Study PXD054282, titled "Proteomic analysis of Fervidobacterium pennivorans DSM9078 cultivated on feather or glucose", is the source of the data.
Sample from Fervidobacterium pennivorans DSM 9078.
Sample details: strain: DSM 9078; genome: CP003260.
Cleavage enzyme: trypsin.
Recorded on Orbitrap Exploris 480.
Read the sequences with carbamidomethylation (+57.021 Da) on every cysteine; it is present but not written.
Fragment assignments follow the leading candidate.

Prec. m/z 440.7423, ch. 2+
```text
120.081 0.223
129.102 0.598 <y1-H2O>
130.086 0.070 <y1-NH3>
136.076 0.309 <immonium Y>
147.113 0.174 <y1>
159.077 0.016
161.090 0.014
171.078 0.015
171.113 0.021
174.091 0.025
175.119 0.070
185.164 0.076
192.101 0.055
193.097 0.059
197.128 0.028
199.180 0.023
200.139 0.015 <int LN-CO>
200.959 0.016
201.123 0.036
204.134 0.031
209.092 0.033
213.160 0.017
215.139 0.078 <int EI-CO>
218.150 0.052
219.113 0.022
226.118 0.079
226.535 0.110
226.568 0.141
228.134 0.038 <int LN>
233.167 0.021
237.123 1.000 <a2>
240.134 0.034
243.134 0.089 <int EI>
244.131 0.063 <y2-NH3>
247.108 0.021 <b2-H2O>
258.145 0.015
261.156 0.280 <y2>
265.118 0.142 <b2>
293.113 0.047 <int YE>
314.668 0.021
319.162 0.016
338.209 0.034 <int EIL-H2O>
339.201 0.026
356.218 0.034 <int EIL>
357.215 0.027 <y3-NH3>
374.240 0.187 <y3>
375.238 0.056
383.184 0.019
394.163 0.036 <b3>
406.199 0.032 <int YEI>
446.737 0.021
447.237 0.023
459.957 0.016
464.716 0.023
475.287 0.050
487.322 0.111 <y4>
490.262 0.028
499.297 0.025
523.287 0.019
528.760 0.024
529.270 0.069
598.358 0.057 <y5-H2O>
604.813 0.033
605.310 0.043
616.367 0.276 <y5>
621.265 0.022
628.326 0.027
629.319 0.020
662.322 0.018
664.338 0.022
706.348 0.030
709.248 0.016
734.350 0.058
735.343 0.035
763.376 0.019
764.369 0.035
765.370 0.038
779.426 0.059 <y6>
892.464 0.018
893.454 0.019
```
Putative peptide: TYEILNK
Confidence: 99%
PTMs: none
Elemental formula: C40H65N9O13
Theoretical neutral mass: 879.4702 Da
Precursor mass error: -0.2 ppm
Intensity explained: 64%
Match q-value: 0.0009
Protein's organism: Fervidobacterium pennivorans
Neutral mass: 879.470 Da
Residues whose order the peaks leave open: none